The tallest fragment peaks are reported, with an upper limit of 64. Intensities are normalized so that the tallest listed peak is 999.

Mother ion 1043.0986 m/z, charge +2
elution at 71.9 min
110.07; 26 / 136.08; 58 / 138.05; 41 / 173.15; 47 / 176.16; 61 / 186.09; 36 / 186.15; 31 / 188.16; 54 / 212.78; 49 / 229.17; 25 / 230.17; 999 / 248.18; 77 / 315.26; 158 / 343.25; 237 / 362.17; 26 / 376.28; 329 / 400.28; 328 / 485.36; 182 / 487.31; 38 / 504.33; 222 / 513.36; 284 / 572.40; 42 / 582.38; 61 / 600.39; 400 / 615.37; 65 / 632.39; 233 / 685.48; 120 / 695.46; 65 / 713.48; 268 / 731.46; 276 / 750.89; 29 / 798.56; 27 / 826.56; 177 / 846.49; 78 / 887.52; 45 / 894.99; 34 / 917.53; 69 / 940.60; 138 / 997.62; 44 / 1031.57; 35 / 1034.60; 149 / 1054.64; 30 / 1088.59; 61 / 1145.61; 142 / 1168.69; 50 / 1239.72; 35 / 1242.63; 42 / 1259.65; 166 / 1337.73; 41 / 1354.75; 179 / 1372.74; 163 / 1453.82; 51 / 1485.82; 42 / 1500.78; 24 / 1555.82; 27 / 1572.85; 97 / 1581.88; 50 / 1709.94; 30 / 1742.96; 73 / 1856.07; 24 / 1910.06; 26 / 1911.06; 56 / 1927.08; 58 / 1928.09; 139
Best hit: (tmt)-LGISILNGGNADVQQK(tmt) (confidence 99%)
PTMs: a TMT 6/10/11-plex tag on the N-terminus and a TMT 6/10/11-plex tag on K16; Chemical formula: C85[13C]8H159N23[15N]2O28; Monoisotopic mass: 2084.1995 Da; Precursor mass error: -8.1 ppm; Share of listed intensity explained: 87%; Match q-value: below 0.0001; Source protein: Ryanodine receptor 1 (RYR1, A0A3Q2ID92); Taxon: Equus caballus; Observed mass: 2084.183 Da; Stretches of unproven order: none
Assignments:
230.17 cleaved tag
600.39 b4+
376.28 y1+
400.28 b2+
513.36 b3+
731.46 y4+
713.48 b5+
343.25 b1+
632.39 y3+
504.33 y2+
485.36 a3+
1354.75 b12+
826.56 b6+
1259.65 y10+
1372.74 y11+
315.26 a1+
1034.60 parent-NH3++
1145.61 y9+
940.60 b7+
685.48 a5+
1572.85 y13+
846.49 y5+
1742.96 y15+
917.53 y6+
615.37 y3-NH3+
695.46 b5-H2O+
582.38 b4-H2O+
1088.59 y8+
1453.82 b13+
1581.88 b14+
1168.69 b10+
997.62 b8+
572.40 a4+
1242.63 y10-NH3+
1485.82 y12+
1337.73 b12-NH3+
487.31 y2-NH3+
186.09 internal-NA
1239.72 b11+
1031.57 y7+
1709.94 b15+
1054.64 b9+
1555.82 y13-NH3+
798.56 a6+

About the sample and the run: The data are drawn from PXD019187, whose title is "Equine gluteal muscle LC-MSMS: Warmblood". Taxon: Equus caballus. Experimental condition: strain: Warmblood; material: gluteus medius muscle; mixed groups: myofibrillar myopathy and control horses in one TMT10 set; extract: RIPA buffer protein extract, tryptic peptides. The digest was prepared with trypsin. Spectrometer: Q Exactive HF.